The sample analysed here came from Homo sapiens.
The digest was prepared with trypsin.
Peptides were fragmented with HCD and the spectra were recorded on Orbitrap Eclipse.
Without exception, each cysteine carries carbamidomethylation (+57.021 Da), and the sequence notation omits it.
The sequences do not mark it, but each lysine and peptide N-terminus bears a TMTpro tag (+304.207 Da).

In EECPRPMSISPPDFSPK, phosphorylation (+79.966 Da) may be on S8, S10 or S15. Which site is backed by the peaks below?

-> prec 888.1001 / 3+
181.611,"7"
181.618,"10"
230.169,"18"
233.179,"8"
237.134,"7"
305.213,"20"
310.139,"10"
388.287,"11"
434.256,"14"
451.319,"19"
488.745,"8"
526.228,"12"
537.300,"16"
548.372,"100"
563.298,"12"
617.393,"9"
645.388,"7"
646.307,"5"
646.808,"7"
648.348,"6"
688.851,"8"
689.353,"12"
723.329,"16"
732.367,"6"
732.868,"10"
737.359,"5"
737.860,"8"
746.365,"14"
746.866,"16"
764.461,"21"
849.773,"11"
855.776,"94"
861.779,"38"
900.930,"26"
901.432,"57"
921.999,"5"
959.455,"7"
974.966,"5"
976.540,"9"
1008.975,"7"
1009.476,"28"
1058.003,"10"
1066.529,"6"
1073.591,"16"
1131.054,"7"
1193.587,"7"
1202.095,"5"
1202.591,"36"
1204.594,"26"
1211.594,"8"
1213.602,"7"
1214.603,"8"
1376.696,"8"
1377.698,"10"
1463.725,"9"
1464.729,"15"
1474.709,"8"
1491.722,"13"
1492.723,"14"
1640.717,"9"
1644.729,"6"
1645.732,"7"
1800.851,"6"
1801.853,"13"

There is a fit between b10(2+) at 746.365, b13(2+) at 900.930 and b10 at 1491.722 and S15, and none between b10(2+) at 746.365, b13(2+) at 900.930 and b10 at 1491.722 and S10. Checked against b10(2+) at 746.365, b13(2+) at 900.930 and b10 at 1491.722: S15 fits, no fit for S8. The modification lies on S15, hence EECPRPMSISPPDFS[Phospho]PK.

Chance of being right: 0.99
What each peak is: 305.21 intact tag; 310.14 int. PPD; 434.26 b1; 451.32 y1; 488.75 b5(2+); 537.30 y7-H3PO4(2+); 548.37 y2; 563.30 b2; 617.39 y3-H3PO4; 646.31 b8(2+); 646.81 b8(2+) iso1; 723.33 b3; 737.36 b10-H2O(2+); 737.86 b10-H2O(2+) iso1; 746.37 b10(2+); 746.87 b10(2+) iso1; 764.46 y4-H3PO4; 900.93 b13(2+); 959.46 b5-NH3; 976.54 y6-H3PO4; 1008.98 b15-H3PO4(2+); 1073.59 y7-H3PO4; 1463.73 a10; 1464.73 a10 iso1; 1491.72 b10; 1492.72 b10 iso1; 1800.85 b13